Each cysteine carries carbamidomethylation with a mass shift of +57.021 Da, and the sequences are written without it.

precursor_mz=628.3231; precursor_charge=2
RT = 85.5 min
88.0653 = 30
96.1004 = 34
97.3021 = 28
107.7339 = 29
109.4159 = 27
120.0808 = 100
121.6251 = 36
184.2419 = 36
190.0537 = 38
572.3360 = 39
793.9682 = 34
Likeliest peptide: (ac)-M(ox)FSFLPQISK (tentative, 60%); or other (tentative, 40%)
Marked peaks:
ion	m/z
y5+	572.3360
b1+	190.0537
imm F	120.0808

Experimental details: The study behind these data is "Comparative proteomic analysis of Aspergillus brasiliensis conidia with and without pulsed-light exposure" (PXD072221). Species sampled: Aspergillus brasiliensis CBS 101740. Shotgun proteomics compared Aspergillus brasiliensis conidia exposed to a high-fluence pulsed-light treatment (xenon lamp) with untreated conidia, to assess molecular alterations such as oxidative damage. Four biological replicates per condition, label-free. Protease: trypsin. Instrument = Q Exactive HF.